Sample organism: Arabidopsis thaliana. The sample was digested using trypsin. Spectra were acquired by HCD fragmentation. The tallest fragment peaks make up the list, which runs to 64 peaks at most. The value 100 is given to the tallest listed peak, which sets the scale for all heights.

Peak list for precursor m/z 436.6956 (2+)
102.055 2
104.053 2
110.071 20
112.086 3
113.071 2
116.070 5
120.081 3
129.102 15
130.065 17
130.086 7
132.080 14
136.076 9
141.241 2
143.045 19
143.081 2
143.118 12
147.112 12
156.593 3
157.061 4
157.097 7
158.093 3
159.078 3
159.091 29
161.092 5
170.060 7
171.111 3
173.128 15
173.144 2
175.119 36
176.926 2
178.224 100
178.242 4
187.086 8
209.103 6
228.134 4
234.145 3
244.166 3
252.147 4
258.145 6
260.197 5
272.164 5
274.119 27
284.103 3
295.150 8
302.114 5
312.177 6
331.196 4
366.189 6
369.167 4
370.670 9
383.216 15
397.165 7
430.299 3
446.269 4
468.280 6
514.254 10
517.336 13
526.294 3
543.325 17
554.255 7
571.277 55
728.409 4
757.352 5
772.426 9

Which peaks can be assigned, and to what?
104.05  Imm-M
110.07  Imm-H
112.09  Imm-R-NH3
158.09  y1-NH3
159.09  Imm-W
175.12  y1
274.12  a2
284.10  b2-H2O
295.15  y2-NH3
302.11  b2
312.18  y2
366.19  y3-NH3
370.67  y6-NH3++
383.22  y3
397.17  int(GMAH)
514.25  y4
554.26  y5-NH3
571.28  y5
757.35  y6

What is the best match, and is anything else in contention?
1) DWGMAHR (0.99)